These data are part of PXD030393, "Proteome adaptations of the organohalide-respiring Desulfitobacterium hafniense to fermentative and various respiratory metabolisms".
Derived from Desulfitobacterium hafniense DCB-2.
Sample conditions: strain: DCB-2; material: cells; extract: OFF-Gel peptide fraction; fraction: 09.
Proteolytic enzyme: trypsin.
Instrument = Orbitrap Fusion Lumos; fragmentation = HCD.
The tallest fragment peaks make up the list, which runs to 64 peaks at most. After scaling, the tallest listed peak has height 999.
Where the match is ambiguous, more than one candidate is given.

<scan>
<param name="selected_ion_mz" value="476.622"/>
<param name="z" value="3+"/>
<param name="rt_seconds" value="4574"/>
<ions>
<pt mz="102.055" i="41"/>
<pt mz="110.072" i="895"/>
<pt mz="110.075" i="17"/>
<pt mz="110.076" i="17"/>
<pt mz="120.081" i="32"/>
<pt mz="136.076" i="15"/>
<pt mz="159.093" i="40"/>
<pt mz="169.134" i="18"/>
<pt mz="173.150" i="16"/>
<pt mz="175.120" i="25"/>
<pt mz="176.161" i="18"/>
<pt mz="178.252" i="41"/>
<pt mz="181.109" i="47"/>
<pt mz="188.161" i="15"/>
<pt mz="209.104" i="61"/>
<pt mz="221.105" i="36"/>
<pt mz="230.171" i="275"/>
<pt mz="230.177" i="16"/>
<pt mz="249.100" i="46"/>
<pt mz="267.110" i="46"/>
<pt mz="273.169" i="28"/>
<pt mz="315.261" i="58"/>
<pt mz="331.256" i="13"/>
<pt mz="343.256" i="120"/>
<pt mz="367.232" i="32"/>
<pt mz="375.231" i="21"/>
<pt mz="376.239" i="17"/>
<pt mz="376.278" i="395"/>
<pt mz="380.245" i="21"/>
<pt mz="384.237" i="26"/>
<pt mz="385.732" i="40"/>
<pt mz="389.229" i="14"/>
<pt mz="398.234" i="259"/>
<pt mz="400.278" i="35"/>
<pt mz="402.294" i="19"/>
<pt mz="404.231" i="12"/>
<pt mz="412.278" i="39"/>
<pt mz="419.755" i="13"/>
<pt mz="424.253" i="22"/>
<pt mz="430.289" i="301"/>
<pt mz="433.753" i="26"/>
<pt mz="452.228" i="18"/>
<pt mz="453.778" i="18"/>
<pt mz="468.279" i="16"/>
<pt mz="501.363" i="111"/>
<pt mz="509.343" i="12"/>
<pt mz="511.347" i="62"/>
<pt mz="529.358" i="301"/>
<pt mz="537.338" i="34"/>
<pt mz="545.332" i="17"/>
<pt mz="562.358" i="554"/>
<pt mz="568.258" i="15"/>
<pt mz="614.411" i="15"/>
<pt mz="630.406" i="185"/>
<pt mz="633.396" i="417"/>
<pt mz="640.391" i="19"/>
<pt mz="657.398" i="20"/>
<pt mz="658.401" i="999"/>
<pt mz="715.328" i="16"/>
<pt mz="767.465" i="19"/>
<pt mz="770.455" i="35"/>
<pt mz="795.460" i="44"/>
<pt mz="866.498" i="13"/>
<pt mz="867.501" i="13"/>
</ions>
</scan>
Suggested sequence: (+229.16)-ISVEHAWK(+229.16)
How sure: high, 99%
Other possibilities: none close
Monoisotopic mass: 1426.8338 Da; Explained intensity: 90%; From protein: D-3-phosphoglycerate dehydrogenase (Dhaf_4578, B8FWT1); Protein positions: 168-175; Specificity: one end was not made by the enzyme; Residues the ladder does not order: none
What each peak is:
- 102.055: immonium E
- 110.072: immonium H
- 159.093: immonium W
- 181.109: int. HA-CO
- 209.104: int. HA
- 230.171: cleaved tag
- 249.100: int. EH-H2O
- 267.110: int. EH
- 273.169: y2-NH3^2
- 315.261: a1
- 343.256: b1
- 376.278: y1
- 385.732: y4^2
- 389.229: b5-H2O^2
- 398.234: b5^2
- 402.294: a2
- 412.278: b2-H2O
- 430.289: b2
- 433.753: b6^2
- 501.363: a3
- 511.347: b3-H2O
- 529.358: b3
- 545.332: y2-NH3
- 562.358: y2
- 630.406: a4
- 633.396: y3
- 640.391: b4-H2O
- 658.401: b4
- 767.465: a5
- 770.455: y4
- 795.460: b5
- 866.498: b6
- 867.501: b6 iso1